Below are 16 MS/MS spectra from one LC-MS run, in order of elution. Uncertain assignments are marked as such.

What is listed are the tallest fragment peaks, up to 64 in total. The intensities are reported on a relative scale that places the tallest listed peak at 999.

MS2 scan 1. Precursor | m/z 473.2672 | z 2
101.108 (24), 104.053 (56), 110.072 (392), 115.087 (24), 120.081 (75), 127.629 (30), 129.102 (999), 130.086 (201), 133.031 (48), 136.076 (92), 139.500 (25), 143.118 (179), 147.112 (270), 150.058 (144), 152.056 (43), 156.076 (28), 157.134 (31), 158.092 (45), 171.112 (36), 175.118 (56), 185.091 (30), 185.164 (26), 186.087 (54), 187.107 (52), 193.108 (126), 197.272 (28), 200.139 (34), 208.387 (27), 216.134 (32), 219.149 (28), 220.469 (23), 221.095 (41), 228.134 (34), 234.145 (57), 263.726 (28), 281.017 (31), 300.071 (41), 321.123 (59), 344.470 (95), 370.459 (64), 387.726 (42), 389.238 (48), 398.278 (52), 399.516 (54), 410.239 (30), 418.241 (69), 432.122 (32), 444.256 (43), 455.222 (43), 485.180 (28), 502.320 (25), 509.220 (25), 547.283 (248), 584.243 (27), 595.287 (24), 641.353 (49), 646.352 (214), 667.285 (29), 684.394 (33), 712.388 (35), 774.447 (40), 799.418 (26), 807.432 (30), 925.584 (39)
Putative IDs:
1. RLAGWGASK [45%]
Ion assignments:
y1 147.11
y2 234.15
b6 641.35
b7 712.39
b8 799.42
y1-H2O 129.10
y1-NH3 130.09
y2-H2O 216.13
a7 684.39
K immonium 101.11

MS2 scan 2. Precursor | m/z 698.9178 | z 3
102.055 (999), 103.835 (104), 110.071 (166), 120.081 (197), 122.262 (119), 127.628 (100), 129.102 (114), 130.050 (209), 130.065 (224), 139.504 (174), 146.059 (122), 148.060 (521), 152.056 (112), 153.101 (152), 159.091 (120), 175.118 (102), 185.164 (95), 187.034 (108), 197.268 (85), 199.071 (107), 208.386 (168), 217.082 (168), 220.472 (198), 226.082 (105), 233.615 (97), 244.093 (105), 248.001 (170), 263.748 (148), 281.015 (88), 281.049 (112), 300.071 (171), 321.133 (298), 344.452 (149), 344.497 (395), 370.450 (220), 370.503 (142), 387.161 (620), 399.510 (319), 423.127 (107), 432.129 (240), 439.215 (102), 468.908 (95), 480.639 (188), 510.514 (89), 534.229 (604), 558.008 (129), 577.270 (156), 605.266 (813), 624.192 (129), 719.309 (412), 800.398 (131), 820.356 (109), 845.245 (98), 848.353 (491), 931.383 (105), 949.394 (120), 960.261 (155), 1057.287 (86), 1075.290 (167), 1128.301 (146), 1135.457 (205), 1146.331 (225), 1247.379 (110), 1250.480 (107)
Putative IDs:
1. RDDFANETADDAEAGDSEE and a calcium ion in place of two protons (+37.947 Da), position not fixed by the fragments [90%]
Protein: Small ribosomal subunit protein bS6 (rpsF, P0A4D1) | Residues: 113-131
Ion assignments:
y1 148.06
y8 845.25
y9 960.26
y10 1075.29
y11 1146.33
y12 1247.38
b3 387.16
b4 534.23
b5 605.27
b6 719.31
b7 848.35
b8 949.39
b10 1135.46
b11 1250.48
y1-H2O 130.05
y10-H2O 1057.29
b8-H2O 931.38
a5 577.27
a7 820.36
int. SE-H2O 199.07
int. SE 217.08
int. NE-H2O 226.08
int. NE 244.09
E immonium 102.06
F immonium 120.08

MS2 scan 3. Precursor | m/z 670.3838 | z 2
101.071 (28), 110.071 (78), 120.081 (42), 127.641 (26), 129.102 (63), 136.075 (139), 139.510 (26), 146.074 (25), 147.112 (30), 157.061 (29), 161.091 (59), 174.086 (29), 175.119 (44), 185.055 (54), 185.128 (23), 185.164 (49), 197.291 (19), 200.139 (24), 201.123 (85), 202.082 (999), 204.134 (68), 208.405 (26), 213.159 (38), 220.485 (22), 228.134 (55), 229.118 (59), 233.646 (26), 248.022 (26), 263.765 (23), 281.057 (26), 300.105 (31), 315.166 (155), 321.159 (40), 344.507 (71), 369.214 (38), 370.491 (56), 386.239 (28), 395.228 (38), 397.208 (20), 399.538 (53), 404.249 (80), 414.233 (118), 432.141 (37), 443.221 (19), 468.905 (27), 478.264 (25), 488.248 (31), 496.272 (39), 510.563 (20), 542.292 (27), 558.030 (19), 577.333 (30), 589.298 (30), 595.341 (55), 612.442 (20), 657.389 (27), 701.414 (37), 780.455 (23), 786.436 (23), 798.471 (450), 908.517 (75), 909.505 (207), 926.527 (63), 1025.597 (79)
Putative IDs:
1. SNIVQPPTVTVGK [99%]
Elemental formula: C59H102N16O19 | Protein: 1-acyl-sn-glycerol-3-phosphate acyltransferase (plsC, P26647) | Residues: 83-95
Ion assignments:
y1 147.11
y2 204.13
y4 404.25
y7 701.41
y8 798.47
y9 926.53
y10 1025.60
b2 202.08
b3 315.17
b4 414.23
b5 542.29
y1-H2O 129.10
y4-H2O 386.24
y8-H2O 780.46
y9-H2O 908.52
y9-NH3 909.51
b2-NH3 185.06
b4-NH3 397.21
a2 174.09
int. IV-CO 185.16
int. NI-CO 200.14
int. TV 201.12
int. IV 213.16
int. NI 228.13
int. PPTV 395.23
int. PPTVT 496.27
int. PPTVTV 595.34
Q immonium 101.07

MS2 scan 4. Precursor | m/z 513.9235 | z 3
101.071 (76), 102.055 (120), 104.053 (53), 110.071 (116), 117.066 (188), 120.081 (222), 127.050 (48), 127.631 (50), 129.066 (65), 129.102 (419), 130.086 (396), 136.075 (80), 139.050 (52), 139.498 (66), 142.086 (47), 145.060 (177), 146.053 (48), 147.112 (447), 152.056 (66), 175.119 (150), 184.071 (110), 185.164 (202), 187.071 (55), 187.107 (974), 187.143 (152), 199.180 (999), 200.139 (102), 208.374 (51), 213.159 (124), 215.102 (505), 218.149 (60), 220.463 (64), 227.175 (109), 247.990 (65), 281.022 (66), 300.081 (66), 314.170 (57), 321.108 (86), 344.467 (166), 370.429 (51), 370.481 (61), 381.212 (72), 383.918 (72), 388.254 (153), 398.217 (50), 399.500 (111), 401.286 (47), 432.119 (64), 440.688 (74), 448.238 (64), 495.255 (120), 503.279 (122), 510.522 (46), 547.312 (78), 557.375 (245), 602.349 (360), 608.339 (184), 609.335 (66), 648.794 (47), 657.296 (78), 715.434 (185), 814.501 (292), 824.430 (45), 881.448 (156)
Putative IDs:
1. LIDQATAEIVETAK, carrying a calcium ion in place of two protons (+37.947 Da) at an undetermined site [40%]
Ion assignments:
y1 147.11
y2 218.15
y4 448.24
y5 547.31
y12^2+ 657.30
b2 227.18
y1-H2O 129.10
y1-NH3 130.09
y2-H2O 200.14
a2 199.18
Q immonium 101.07
E immonium 102.06

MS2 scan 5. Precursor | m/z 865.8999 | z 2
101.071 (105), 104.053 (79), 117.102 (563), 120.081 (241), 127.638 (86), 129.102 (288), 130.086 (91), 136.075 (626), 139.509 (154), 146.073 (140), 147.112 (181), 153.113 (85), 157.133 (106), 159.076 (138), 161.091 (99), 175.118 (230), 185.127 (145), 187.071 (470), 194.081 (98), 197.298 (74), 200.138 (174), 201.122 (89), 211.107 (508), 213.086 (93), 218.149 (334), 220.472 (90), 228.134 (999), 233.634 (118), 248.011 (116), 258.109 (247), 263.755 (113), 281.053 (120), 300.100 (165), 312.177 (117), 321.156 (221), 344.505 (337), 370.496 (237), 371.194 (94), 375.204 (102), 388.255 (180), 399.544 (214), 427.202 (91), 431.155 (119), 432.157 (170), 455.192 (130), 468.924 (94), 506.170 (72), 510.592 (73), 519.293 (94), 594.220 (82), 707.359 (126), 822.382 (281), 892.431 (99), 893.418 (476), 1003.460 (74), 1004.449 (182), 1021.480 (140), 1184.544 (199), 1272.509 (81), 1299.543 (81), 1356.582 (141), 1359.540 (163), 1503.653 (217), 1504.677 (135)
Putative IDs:
1. VQFGDYQAN[Deamidated]GMMAVAK [99%]
Elemental formula: C75H115N19O24S2 | Protein: Arginine--tRNA ligase (argS, Q8XCH2) | Residues: 34-49
Ion assignments:
y1 147.11
y2 218.15
y4 388.26
y5 519.29
y7 707.36
y8 822.38
y9 893.42
y10 1021.48
y11 1184.54
y13 1356.58
y14 1503.65
b2 228.13
b3 375.20
y1-H2O 129.10
y1-NH3 130.09
y2-NH3 201.12
y10-NH3 1004.45
b2-NH3 211.11
a2 200.14
int. AN[Deamidated]-CO 159.08
int. AN[Deamidated] 187.07
Q immonium 101.07
M immonium 104.05
F immonium 120.08
Y immonium 136.08

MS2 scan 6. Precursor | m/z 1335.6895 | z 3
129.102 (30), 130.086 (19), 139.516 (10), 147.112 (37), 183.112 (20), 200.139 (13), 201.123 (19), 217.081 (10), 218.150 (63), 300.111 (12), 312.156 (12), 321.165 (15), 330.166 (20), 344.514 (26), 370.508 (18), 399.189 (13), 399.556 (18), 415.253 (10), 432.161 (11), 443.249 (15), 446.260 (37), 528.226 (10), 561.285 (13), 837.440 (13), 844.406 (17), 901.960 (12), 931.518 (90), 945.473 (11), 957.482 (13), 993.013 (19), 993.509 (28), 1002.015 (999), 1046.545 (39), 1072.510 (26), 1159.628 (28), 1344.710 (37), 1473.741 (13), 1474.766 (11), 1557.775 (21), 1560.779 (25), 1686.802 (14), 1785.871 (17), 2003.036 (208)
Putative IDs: no reliable match

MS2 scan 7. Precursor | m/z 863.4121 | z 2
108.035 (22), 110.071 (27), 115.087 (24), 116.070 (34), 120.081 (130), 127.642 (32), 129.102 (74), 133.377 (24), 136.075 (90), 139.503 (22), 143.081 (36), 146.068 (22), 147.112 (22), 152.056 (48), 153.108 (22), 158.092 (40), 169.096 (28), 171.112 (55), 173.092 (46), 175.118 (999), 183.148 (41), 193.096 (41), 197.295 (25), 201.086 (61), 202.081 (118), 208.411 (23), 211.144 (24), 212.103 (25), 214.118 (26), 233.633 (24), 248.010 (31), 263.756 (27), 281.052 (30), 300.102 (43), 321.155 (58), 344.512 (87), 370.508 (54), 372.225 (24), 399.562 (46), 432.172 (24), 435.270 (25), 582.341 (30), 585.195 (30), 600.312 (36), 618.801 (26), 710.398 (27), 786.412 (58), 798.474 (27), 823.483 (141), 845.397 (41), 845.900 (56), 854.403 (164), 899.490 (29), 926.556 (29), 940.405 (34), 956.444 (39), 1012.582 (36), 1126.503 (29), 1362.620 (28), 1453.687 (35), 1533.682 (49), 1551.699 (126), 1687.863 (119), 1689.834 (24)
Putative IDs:
1. AAAFEGELIPASQIDR with a calcium ion in place of two protons (+37.947 Da); the site is not settled [40%]
Ion assignments:
y1 175.12
y7 786.41
y8 899.49
y9 1012.58
b2 143.08
b3 214.12
b6 585.20
b9 940.41
b15 1551.70
y1-NH3 158.09
y5-H2O 600.31
b15-H2O 1533.68
a2 115.09
parent-H2O^2+ 854.40
int. PA 169.10
int. IP-CO 183.15
int. IP 211.14
F immonium 120.08

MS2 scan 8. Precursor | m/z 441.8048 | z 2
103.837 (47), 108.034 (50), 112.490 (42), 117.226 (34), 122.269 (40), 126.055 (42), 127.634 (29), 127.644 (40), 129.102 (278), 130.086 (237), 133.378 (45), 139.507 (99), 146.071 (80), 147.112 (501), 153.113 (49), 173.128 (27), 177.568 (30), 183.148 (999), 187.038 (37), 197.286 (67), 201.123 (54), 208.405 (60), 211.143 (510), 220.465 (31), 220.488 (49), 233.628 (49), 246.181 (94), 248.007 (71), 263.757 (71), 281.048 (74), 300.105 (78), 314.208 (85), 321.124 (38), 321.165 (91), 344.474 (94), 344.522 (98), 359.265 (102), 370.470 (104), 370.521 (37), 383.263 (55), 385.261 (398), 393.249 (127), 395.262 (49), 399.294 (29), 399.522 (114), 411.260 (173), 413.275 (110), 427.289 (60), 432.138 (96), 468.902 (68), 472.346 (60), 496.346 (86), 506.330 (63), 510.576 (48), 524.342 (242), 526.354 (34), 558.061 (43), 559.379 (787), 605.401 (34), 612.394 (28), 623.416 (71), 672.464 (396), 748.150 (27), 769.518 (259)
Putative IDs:
1. LPLSILVK [99%]
Elemental formula: C43H79N9O10 | Protein: Glycerol-3-phosphate acyltransferase (plsB, P58130) | Residues: 14-21
Ion assignments:
y1 147.11
y2 246.18
y3 359.27
y4 472.35
y5 559.38
y6 672.46
y7 769.52
y7^2+ 385.26
b2 211.14
b4 411.26
b5 524.34
y1-H2O 129.10
y1-NH3 130.09
b4-H2O 393.25
b5-H2O 506.33
a2 183.15
a4 383.26
a5 496.35
int. LS-CO 173.13
int. LS 201.12
int. LSI 314.21
int. SILV 413.28
int. LSIL 427.29

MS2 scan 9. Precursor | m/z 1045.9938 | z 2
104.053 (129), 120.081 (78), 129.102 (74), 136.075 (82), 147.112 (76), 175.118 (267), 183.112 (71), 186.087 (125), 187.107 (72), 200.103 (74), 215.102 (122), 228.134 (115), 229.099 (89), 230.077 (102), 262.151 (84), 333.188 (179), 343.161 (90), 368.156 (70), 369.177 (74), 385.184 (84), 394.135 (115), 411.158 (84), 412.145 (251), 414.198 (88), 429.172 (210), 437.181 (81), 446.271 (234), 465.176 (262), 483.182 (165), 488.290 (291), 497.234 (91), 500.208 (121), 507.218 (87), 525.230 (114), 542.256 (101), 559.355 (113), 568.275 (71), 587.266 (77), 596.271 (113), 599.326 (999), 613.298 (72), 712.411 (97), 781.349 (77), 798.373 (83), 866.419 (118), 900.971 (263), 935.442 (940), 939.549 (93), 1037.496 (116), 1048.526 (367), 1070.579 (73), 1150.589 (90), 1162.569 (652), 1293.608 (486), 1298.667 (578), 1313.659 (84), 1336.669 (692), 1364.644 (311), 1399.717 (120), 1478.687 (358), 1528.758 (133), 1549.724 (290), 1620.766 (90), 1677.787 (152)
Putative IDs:
1. INN[Ammonia-loss]AGAANAM[Oxidation]NLCCTALLASR [30%]
Ion assignments:
y1 175.12
y2 262.15
y3 333.19
y4 446.27
y5 559.36
b2 228.13
y12-H2O 1293.61
y13-H2O 1364.64
y14-H2O 1478.69
y15-H2O 1549.72
y16-H2O 1620.77
y17-H2O 1677.79
b6-NH3 507.22
int. AGA 200.10
M immonium 104.05

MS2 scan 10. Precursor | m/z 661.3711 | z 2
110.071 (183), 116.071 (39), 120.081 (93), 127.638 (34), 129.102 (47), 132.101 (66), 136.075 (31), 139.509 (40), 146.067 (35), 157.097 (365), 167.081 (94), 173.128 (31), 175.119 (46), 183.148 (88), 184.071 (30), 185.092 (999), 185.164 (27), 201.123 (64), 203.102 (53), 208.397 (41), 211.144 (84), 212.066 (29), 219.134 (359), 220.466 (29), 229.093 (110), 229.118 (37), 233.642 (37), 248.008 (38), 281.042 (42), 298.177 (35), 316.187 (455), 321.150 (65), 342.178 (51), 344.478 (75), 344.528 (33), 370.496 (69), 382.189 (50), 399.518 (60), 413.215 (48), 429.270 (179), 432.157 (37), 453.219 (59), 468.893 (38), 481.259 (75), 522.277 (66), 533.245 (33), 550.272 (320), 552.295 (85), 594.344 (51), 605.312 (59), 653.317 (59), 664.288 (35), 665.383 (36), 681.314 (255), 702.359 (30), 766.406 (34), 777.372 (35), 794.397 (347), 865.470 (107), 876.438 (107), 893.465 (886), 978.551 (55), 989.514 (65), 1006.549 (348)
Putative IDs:
1. NNIAHMLVLPSL [99%]
Elemental formula: C59H100N16O16S | Protein: Glycerol-3-phosphate acyltransferase (plsB, P58130) | Residues: 611-622
Ion assignments:
y1 132.10
y2 219.13
y3 316.19
y4 429.27
b2 229.09
b3 342.18
b4 413.22
b5 550.27
b6 681.31
b7 794.40
b8 893.47
b9 1006.55
y2-H2O 201.12
y3-H2O 298.18
b2-NH3 212.07
b5-NH3 533.25
b6-NH3 664.29
b7-NH3 777.37
b8-NH3 876.44
b9-NH3 989.51
a5 522.28
a6 653.32
a7 766.41
a8 865.47
a9 978.55
int. PS-CO 157.10
int. PS-H2O 167.08
int. LP-CO 183.15
int. PS 185.09
int. LP 211.14
int. HML 382.19
int. HMLV 481.26
H immonium 110.07

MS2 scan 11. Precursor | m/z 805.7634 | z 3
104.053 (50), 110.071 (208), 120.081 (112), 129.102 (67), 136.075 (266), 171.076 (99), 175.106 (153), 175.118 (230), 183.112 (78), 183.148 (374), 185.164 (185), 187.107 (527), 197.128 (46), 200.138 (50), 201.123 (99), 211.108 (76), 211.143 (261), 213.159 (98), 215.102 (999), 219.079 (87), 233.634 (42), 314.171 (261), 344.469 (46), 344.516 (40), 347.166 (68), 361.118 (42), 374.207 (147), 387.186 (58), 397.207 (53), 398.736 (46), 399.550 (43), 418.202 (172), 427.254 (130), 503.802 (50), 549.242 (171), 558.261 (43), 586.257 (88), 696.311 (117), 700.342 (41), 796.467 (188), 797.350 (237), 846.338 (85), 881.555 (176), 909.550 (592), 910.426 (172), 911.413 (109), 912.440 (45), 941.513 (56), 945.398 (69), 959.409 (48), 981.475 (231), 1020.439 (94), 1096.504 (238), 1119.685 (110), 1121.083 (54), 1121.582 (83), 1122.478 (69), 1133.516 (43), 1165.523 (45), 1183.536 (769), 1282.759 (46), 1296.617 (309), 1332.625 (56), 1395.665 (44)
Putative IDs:
1. GGTRPITLIPIYIGYEHVMEVG [90%]
Elemental formula: C111H175N27O31S | Protein: Glycerol-3-phosphate acyltransferase (plsB, P58130) | Residues: 412-433
Ion assignments:
y2 175.11
y9 1020.44
y10 1133.52
b8 796.47
b8^2+ 398.74
b9 909.55
b10^2+ 503.80
b11 1119.69
b12 1282.76
b17^2+ 941.51
b20^2+ 1121.08
y8-H2O 945.40
y10-H2O^2+ 558.26
a9 881.56
int. PIY 374.21
M immonium 104.05
H immonium 110.07
Y immonium 136.08
b20^2+ isotope 1121.58

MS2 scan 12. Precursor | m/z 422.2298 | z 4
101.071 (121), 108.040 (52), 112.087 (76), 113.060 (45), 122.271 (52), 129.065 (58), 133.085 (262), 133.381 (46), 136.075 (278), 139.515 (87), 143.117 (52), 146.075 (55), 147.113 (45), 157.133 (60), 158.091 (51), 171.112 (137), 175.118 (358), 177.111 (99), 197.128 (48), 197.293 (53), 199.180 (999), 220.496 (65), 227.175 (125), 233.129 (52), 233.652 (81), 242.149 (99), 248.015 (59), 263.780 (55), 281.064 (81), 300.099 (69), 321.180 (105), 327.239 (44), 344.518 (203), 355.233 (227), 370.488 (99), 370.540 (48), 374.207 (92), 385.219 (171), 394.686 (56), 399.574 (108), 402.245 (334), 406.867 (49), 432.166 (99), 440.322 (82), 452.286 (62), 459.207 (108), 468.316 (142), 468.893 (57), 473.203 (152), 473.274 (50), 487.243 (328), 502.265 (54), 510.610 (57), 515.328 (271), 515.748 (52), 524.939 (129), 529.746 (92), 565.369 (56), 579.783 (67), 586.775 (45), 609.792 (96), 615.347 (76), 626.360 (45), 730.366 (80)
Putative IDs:
1. IIGALPYLYEINLR and a calcium ion in place of two protons (+37.947 Da), position not fixed by the fragments [90%]
Protein: CDP-diacylglycerol--serine O-phosphatidyltransferase PssA (pssA, P23830) | Residues: 316-329
Ion assignments:
y1 175.12
y3 402.25
y4 515.33
y9^2+ 609.79
y12^2+ 730.37
b2 227.18
b4 355.23
b5 468.32
b6 565.37
y1-NH3 158.09
y3-NH3 385.22
a2 199.18
a4 327.24
a5 440.32
int. GA-CO 101.07
int. GA 129.07
int. IG-CO 143.12
int. IG 171.11
int. IGA 242.15
int. LPY 374.21
R-NH3 immonium 112.09
Y immonium 136.08

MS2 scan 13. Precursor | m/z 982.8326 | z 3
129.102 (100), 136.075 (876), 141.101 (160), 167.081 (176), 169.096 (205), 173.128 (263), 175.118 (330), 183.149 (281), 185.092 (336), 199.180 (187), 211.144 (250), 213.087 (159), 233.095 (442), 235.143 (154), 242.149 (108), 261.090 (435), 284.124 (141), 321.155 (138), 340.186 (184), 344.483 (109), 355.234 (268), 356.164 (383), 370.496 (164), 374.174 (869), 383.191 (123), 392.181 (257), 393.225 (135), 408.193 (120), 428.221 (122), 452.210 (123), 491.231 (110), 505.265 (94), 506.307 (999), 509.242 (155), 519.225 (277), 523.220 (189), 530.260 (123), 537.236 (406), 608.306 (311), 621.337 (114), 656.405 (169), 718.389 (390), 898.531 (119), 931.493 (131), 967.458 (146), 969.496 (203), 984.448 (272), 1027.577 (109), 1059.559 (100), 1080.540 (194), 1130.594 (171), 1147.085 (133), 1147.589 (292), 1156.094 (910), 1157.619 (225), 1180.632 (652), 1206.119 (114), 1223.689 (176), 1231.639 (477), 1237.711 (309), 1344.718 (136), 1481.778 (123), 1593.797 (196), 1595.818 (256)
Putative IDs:
1. EMIYVPGDLFSVNHLTAQNVPN[Deamidated]LFAR [99%]
Elemental formula: C134H204N34O39S | Protein: Phosphatidylserine decarboxylase proenzyme (psd, P0A8K3) | Residues: 156-181
Ion assignments:
y1 175.12
y3 393.23
y4 506.31
y5 621.34
y6 718.39
y8 931.49
y9 1059.56
y10 1130.59
y11 1231.64
y12 1344.72
y13 1481.78
y14 1595.82
y21^2+ 1156.09
b2 261.09
b3 374.17
b4 537.24
y21-H2O^2+ 1147.09
y21-NH3^2+ 1147.59
b3-H2O 356.16
b4-H2O 519.23
a2 233.10
a4 509.24
int. PN[Deamidated]-CO 185.09
int. PN[Deamidated] 213.09
int. PGDL 383.19
int. MIY 408.19
int. PGDLF 530.26
Y immonium 136.08

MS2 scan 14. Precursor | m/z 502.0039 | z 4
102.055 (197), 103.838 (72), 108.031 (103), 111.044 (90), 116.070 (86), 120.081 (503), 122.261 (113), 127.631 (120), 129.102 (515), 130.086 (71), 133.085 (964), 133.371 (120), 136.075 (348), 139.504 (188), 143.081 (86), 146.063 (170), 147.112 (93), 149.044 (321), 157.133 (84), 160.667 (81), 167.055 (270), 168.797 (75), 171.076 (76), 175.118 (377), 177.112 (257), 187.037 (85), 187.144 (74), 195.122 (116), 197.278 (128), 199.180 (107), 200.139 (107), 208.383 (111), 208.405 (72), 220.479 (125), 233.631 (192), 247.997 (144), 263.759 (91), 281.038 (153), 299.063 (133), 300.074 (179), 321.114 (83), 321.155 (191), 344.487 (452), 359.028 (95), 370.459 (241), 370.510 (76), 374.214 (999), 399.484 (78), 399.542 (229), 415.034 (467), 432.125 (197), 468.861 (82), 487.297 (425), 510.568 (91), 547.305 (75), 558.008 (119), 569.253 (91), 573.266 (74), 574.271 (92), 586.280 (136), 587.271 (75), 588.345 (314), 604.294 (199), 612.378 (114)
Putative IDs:
1. KSTAESIVYSALETLAQR with a calcium ion in place of two protons (+37.947 Da); the site is not settled [40%]
Ion assignments:
y1 175.12
y3 374.21
y4 487.30
y5 588.35
b6 604.29
b6-H2O 586.28
b6-NH3 587.27
E immonium 102.06
Y immonium 136.08

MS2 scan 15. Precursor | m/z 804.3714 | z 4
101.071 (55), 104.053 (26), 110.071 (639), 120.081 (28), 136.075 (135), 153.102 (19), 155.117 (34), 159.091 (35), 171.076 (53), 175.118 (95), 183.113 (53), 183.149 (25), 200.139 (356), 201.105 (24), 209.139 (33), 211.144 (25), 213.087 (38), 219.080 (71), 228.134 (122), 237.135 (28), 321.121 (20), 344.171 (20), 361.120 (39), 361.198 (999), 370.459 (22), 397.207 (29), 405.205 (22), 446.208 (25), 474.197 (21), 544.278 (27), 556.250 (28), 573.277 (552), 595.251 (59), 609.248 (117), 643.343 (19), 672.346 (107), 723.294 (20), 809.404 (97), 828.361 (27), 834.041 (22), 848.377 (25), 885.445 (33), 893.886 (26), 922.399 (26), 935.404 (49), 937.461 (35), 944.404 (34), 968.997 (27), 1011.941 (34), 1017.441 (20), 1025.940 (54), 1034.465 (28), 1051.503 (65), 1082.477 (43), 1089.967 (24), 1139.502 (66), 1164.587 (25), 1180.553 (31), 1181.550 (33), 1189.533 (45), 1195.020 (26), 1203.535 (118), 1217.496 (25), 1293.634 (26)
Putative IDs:
1. NLGQGYVNFGEPMPLMTYLNQHVPDWR plus a potassium ion in place of a proton (+37.956 Da), site not determined [40%]
Ion assignments:
y1 175.12
y2 361.20
y4 573.28
y5 672.35
y6 809.40
y6^2+ 405.21
y7 937.46
y8 1051.50
y9 1164.59
y14^2+ 885.45
b2 228.13
b11 1217.50
y2-NH3 344.17
y4-NH3 556.25
a2 200.14
int. PL-CO 183.15
int. HV-CO 209.14
int. PL 211.14
int. PD 213.09
int. HV 237.14
Q immonium 101.07
M immonium 104.05
H immonium 110.07
F immonium 120.08
Y immonium 136.08
W immonium 159.09

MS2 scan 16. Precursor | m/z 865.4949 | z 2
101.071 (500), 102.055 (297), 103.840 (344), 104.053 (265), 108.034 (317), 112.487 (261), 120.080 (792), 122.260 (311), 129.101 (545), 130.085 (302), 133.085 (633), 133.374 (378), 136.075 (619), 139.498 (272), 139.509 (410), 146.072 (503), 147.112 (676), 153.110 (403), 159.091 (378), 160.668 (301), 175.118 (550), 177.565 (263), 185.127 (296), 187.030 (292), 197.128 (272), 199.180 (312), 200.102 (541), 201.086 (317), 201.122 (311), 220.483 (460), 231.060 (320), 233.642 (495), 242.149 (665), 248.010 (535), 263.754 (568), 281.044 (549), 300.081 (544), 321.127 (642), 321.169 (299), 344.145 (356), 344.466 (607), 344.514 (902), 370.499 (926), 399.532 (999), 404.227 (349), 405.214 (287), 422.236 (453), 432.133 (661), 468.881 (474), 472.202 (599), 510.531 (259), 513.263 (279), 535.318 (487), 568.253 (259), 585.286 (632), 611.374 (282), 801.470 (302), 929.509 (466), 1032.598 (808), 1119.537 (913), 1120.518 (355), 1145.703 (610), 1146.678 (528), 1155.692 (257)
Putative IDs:
1. N[Deamidated]DIQIIAEALLIQFK [98%]
Elemental formula: C80H132N18O24 | Protein: DNA polymerase (2, P03680) | Residues: 168-182
Ion assignments:
y1 147.11
y3 422.24
y4 535.32
y9 1032.60
y10 1145.70
b2 231.06
b3 344.15
b4 472.20
b5 585.29
y1-H2O 129.10
y1-NH3 130.09
y3-H2O 404.23
y3-NH3 405.21
b5-NH3 568.25
Q immonium 101.07
E immonium 102.06
F immonium 120.08

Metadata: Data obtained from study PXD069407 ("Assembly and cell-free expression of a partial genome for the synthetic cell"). A multicistronic plasmid carrying several genes relevant to a synthetic cell, forming a partial minimal genome, was expressed in the recombinant PURE cell-free system. Sample conditions: material: cell-free expression reaction (PURE system); time: 16 h at 37 °C; extract: tryptic digest. Peptides were generated by digestion with trypsin. The peptides were measured on Q Exactive.